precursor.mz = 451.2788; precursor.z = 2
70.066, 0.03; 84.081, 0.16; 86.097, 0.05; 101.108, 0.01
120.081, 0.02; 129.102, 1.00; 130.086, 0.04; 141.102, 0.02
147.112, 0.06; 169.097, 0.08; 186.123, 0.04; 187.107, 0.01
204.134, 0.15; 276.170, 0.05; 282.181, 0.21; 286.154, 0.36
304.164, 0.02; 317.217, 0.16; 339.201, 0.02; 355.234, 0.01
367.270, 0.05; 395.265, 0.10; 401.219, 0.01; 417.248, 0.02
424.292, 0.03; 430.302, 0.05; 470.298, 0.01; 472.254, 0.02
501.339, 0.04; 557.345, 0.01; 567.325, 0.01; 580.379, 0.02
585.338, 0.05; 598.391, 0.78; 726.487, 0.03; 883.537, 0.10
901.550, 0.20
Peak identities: Imm-P (70.066), Imm-K-NH3 (84.081), Imm-L/I (86.097), Imm-K (101.108), Imm-F (120.081), y1-H2O (129.102), y1-NH3 (130.086), int(PA-CO) (141.102), y1 (147.112), int(PA) (169.097), y2-H2O (186.123), y2-NH3 (187.107), y2 (204.134), a2 (276.170), int(PAI) (282.181), b2-H2O (286.154), b2 (304.164), y3 (317.217), y7-NH3++ (355.234), int(PAIL) (395.265), b3 (401.219), y4 (430.302), b4 (472.254), y5 (501.339), a5 (557.345), b5-H2O (567.325), b5 (585.338), y6 (598.391), y7 (726.487), p (901.550)
ID: [+27.9949]-FKPAILGK
Assignment confidence: good
Competing matches: none in contention
PTMs: formylation on the N-terminus | Theoretical neutral mass: 900.5433 Da | Matched intensity: 94% | Backbone bonds with an ion: 7 of 7 | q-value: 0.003 | Protein: Type IX secretion system membrane protein PorP/SprF (Fjoh_3951, A5FCV6) | Position in protein: 209-216 | Protein's organism: Flavobacterium johnsoniae | Neutral mass: 900.543 Da | Residues the ladder does not order: none

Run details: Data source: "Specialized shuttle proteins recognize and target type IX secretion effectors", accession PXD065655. Organism: Flavobacterium johnsoniae. Sample details: strain: CJ1827 (streptomycin-resistant derivative of ATCC 17061); material: cell lysate; medium: Casitone Yeast Extract (CYE); extract: anti-GFP co-immunoprecipitation after DSSO cross-linking. Proteolytic enzyme: trypsin. For these measurements the instrument was Q Exactive Plus. Note that fragments of known charge are reported as if singly charged.